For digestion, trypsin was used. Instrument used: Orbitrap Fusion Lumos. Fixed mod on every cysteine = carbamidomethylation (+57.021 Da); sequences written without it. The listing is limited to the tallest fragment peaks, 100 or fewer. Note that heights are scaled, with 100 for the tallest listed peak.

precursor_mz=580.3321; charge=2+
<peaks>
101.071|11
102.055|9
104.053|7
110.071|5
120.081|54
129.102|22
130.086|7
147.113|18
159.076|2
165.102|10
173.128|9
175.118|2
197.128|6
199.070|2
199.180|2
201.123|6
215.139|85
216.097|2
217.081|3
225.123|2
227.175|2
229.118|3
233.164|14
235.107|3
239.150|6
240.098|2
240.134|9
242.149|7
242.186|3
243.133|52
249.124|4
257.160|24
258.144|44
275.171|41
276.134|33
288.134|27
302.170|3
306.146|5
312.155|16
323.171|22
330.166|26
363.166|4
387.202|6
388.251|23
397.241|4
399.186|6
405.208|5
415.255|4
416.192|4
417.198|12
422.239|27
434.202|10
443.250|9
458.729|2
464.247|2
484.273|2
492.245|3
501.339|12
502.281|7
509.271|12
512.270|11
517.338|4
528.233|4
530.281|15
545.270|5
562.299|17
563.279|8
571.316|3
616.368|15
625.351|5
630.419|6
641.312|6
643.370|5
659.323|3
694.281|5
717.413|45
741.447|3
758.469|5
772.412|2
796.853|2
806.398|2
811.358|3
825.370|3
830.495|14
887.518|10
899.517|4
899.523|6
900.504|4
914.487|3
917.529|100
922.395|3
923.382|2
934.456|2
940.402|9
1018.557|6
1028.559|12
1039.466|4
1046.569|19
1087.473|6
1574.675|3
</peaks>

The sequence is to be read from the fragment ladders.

For precursor m/z 580.3321 and charge 2+: neutral mass 1158.650 Da.

From a start of water plus a proton (19.018), the y ions read from the C-terminal end:
y1 147.113: +128.095 = K
y2 275.171: +128.058 = Q
y3 388.251: +113.080 = L/I
y4 501.339: +113.088 = L/I
y5 616.368: +115.029 = D
y6 717.413: +101.045 = T
y7 830.495: +113.082 = L/I
y8 917.529: +87.034 = S
y9 1046.569: +129.040 = E
MH+ minus the last y ion: 113.09 = L/I

b ladder (N-terminus first), start = proton (1.007):
b2 243.133: +242.126 = perhaps E + L/I, or K + N (order unknown)
b3 330.166: +87.033 = S
b4 443.250: +113.084 = L/I
b6 659.323: +216.073 = perhaps D + T, or E + S (order unknown)
b7 772.412: +113.089 = L/I
Gap from the last b ion to MH+ - H2O: 369.23 = residues not identified by this step

Peptide match LESLTDIIQK; calc. mass 1158.650 Da. These steps cannot tell L from I.

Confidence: high
Peak annotations: 101.071 = Imm-Q, 102.055 = Imm-E, 129.102 = y1-H2O, 130.086 = y1-NH3, 147.113 = y1, 173.128 = int SL-CO, 199.070 = int ES-H2O, 199.180 = int II-CO, 201.123 = int SL, 215.139 = a2, 217.081 = int ES, 225.123 = b2-H2O, 227.175 = int II, 229.118 = int DI, 242.149 = int IQ, 243.133 = b2, 257.160 = y2-H2O, 258.144 = y2-NH3, 275.171 = y2, 302.170 = a3, 312.155 = b3-H2O, 330.166 = b3, 388.251 = y3, 415.255 = a4, 417.198 = int SLTD, 443.250 = b4, 501.339 = y4, 616.368 = y5, 641.312 = b6-H2O, 659.323 = b6, 717.413 = y6, 772.412 = b7, 830.495 = y7, 899.517 = y8-H2O, 900.504 = y8-NH3, 917.529 = y8, 1028.559 = y9-H2O, 1046.569 = y9